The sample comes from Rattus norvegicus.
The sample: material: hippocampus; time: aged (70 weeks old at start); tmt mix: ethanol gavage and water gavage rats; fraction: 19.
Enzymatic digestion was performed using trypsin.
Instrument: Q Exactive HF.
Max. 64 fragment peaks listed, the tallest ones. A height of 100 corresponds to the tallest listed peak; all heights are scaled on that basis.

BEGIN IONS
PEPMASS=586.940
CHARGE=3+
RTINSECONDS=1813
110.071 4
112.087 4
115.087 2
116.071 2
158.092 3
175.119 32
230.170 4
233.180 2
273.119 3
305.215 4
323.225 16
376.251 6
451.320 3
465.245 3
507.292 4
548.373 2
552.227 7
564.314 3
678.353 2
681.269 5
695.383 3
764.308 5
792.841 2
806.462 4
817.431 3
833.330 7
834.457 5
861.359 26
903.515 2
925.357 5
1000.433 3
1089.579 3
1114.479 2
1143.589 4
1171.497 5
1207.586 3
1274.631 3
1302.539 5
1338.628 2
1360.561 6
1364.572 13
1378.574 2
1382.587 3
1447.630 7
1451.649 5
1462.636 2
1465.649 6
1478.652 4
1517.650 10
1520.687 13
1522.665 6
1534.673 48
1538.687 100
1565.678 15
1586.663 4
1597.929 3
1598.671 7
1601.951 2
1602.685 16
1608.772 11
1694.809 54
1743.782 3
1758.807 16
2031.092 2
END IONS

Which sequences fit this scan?
[+304.2071]-AMGNRPM[+15.9949]EMMDR 0.99

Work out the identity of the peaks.
175.119 y1; 861.359 y7-CH4SO; 1758.807 precursor; 552.227 y4; 376.251 b1; 1451.649 b10-H2O; 764.308 y6-CH4SO; 681.269 y5; 925.357 y7; 834.457 b5; 507.292 b2; 112.087 Imm-R-NH3; 806.462 a5; 305.215 cleaved tag; 1143.589 b8-CH4SO; 158.092 y1-NH3; 564.314 b3; 817.431 b5-NH3; 1274.631 b9-CH4SO; 1207.586 b8; 273.119 y2-NH3; 1338.628 b9; 678.353 b4

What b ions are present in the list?
b1, b2, b3, b4, b5, b8 and b9.

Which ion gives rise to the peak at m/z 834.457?
It is b5 at m/z 834.457: the first 5 residues (AMGNR), charge 1+.

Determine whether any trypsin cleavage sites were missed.
It has none.

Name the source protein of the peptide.
cGMP-dependent 3',5'-cyclic phosphodiesterase (Pde2a, Q01062), residues 827 to 838.